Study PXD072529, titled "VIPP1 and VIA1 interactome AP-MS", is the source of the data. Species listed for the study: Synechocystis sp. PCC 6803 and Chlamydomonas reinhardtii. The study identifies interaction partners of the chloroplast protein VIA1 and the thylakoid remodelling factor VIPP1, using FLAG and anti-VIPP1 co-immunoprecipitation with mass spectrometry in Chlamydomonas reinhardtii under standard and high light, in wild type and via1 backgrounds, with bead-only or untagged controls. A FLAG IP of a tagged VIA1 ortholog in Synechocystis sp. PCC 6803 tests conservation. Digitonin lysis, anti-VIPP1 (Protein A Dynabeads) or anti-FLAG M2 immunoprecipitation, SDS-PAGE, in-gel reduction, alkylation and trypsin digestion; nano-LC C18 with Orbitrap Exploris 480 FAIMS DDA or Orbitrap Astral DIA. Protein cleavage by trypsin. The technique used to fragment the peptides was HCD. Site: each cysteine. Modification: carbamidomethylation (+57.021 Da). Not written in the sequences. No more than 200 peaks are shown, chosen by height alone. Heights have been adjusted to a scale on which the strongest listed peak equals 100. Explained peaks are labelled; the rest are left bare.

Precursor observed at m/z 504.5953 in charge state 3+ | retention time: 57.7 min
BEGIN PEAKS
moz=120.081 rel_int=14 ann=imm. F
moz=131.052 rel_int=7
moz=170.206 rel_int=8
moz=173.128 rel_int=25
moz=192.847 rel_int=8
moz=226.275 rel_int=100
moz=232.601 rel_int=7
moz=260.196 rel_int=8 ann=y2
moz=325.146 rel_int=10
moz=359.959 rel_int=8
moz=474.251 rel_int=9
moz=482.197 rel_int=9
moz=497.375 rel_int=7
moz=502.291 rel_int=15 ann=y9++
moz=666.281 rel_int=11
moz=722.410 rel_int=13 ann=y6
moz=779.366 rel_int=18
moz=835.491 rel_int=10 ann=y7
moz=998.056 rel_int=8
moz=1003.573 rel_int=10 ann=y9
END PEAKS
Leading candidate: M[Oxidation]SHHPALDSFLLK 0.90
Modifications: oxidation on M1
Molecular formula: C68H106N18O19S
Theoretical neutral mass: 1510.7602 Da
Share of listed intensity explained: 23%
Neutral mass: 1510.764 Da
Stretches of unproven order: M1-H4, P5-A6, D8-L11, L12-K13